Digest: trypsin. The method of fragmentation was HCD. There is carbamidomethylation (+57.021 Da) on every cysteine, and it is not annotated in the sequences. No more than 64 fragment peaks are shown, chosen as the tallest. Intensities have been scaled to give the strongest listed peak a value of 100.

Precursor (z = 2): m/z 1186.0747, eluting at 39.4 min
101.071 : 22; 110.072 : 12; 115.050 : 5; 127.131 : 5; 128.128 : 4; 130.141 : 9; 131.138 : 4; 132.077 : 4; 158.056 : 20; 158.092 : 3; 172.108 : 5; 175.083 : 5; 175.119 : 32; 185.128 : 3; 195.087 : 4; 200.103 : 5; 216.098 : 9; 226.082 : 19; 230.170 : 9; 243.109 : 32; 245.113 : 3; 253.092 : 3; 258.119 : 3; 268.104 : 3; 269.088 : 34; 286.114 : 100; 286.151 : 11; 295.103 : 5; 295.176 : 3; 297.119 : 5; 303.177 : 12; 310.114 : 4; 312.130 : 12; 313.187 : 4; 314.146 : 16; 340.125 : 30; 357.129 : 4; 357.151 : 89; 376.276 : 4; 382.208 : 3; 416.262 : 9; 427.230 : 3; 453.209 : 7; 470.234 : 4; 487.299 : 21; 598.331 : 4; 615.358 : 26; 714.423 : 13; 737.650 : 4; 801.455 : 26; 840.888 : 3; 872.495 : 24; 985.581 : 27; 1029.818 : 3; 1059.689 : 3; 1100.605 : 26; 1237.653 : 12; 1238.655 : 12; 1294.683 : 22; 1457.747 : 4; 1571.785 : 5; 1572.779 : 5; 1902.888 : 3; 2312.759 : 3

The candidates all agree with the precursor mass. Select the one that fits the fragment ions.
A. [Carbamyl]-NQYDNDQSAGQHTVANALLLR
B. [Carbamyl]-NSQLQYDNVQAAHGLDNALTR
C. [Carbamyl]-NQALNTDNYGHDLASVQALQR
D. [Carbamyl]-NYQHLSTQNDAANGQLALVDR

Result: C, [Carbamyl]-NQALNTDNYGHDLASVQALQR. The b and y ion matches total 3 for A, 2 for B, 18 for C and 2 for D.

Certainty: firm
Fragment assignments: imm. Q 101.071 | imm. H 110.072 | b1 158.056 | y1-NH3 158.092 | int QA-CO 172.108 | y1 175.119 | int AL 185.128 | int GH 195.087 | int QA 200.103 | int NT 216.098 | int HD 253.092 | a2 258.119 | b2-H2O 268.104 | b2-NH3 269.088 | b2 286.114 | y2-NH3 286.151 | y2 303.177 | int GHD 310.114 | int QAL 313.187 | b3-NH3 340.125 | b3 357.151 | y3 416.262 | int QALN 427.230 | b4-NH3 453.209 | b4 470.234 | y4 487.299 | y5-NH3 598.331 | y5 615.358 | y6 714.423 | y7 801.455 | y8 872.495 | y9 985.581 | y10 1100.605 | y11 1237.653 | y11 isotope 1238.655 | y12 1294.683 | y13 1457.747 | y14 1571.785 | y14 isotope 1572.779